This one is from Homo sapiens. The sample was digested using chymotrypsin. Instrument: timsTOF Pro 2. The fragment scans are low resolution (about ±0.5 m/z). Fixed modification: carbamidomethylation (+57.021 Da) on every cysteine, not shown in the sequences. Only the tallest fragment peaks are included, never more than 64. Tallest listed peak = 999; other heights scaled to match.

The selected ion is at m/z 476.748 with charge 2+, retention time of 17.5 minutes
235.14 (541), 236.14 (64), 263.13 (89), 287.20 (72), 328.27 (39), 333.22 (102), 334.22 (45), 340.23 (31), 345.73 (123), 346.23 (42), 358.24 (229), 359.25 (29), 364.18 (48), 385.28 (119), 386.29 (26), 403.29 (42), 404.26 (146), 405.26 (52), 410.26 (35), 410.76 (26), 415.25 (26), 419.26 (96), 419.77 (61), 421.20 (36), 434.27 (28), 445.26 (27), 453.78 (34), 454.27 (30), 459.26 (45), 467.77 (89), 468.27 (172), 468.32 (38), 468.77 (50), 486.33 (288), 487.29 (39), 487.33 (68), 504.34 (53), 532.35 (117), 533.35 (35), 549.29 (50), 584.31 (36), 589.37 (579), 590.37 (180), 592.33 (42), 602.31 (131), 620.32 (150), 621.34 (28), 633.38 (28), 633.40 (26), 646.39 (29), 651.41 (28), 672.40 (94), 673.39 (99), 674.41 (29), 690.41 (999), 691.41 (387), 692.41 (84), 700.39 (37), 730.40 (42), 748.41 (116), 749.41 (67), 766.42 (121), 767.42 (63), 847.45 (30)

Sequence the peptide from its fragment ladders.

Taking the precursor at m/z 476.748 with its charge of 2+, we get a neutral mass of 951.481 Da.

y ladder (C-terminus first), start = water + proton (19.018):
y2 333.22: +314.20 = possibly K/Q + W
y3 404.26: +71.04 = A
y4 532.35: +128.09 = K/Q
y5 589.37: +57.02 = G
y6 690.41: +101.04 = T
Between the last y ion and the whole peptide (MH+): 262.08 = possibly D + F, or D + M(+15.99), or M + M, or V + Y

b series read N-terminus first; origin at a proton (1.007):
b2 263.13: +262.12 = possibly D + F, or D + M(+15.99), or M + M, or V + Y
b3 364.18: +101.05 = T
b4 421.20: +57.02 = G
b5 549.29: +128.09 = K/Q
b6 620.32: +71.03 = A
b7 748.41: +128.09 = K/Q
Subtract the last b ion from the whole peptide (MH+, less water): 186.07 = W

Result: {262.12}TG(K/Q)A(K/Q)W, incomplete where a mass is shown.

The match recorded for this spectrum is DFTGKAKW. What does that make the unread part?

The gap of 262.12 is DF, calculated 262.095.
Its calculated mass is 951.481 Da, and the precursor gives 951.481.

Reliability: 99%
Fragment assignments: 235.14 -> a2; 263.13 -> b2; 333.22 -> y2; 345.73 -> y6^2; 364.18 -> b3; 404.26 -> y3; 405.26 -> y3+i; 419.26 -> y7^2; 421.20 -> b4; 467.77 -> p-H2O^2; 532.35 -> y4; 533.35 -> y4+i; 549.29 -> b5; 589.37 -> y5; 590.37 -> y5+i; 592.33 -> a6; 602.31 -> b6-H2O; 620.32 -> b6; 621.34 -> b6+i; 672.40 -> y6-H2O; 673.39 -> y6-NH3; 674.41 -> y6-NH3+i; 690.41 -> y6; 691.41 -> y6+i; 730.40 -> b7-H2O; 748.41 -> b7; 749.41 -> b7+i